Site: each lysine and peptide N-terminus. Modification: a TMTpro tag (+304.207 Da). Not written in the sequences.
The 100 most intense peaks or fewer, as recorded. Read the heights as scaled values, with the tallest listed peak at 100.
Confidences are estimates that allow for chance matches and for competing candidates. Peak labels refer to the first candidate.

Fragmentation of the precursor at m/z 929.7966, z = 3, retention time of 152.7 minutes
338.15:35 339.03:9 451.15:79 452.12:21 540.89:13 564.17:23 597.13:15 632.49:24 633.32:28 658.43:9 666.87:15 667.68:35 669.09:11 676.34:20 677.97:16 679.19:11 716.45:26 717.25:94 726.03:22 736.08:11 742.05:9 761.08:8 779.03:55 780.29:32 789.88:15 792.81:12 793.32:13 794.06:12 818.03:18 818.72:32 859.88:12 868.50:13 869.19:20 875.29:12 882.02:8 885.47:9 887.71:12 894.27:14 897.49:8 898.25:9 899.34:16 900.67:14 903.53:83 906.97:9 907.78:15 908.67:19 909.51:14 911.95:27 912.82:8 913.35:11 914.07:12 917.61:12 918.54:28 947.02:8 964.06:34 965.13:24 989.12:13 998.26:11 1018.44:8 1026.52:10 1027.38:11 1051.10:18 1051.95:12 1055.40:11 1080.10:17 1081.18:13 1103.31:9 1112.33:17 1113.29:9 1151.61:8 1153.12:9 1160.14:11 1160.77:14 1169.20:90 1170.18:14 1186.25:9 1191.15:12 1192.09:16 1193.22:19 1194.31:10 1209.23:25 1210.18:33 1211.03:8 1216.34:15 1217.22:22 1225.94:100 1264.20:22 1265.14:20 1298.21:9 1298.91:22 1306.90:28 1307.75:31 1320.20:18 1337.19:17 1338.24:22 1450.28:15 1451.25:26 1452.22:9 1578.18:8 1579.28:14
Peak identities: 338.15 (y2), 451.15 (y3), 564.17 (y4), 736.08 (y6), 793.32 (y7), 964.06 (y9), 1051.10 (y10), 1209.23 (y12), 669.09 (y13++), 677.97 (b3), 779.03 (b4), 789.88 (b12++), 818.72 (b13++), 1026.52 (b18++), 1112.33 (b20++), 1169.20 (b21++), 1225.94 (b22++), 1306.90 (b23++), 761.08 (b4-H2O), 903.53 (b15-H2O++), 1055.40 (y21++ or b19++), 452.12 (y3 isotope), 965.13 (y9 isotope), 1051.95 (y10 isotope)
Candidate: DEETPGFLASVQGTSGNGGDILYR (secure, 99%)
Modifications: only the fixed ones
Elemental formula: C114[13C]7H188N30[15N]2O43
Monoisotopic mass: 2786.3684 Da
Cleavages seen: 13 of 23
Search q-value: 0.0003
Order not shown by the fragments: D1-E3, P5-V11, G16-N17, G19-D20

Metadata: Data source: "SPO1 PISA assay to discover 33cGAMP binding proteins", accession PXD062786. The biological source of the sample is Bacillus phage SPO1. Recorded for this sample: material: phage-infected cell lysate; extract: soluble protein after heat treatment (PISA); multiplexed conditions: buffer control, 3′3′-cGAMP 200 µM, 3′3′-cGG 200 µM; heat gradient 48–58 °C. The proteins underwent trypsin digestion. The measurements used Orbitrap Eclipse as the mass spectrometer and CID for fragmentation. Low-resolution MS/MS; allow 0.5 m/z on fragment masses.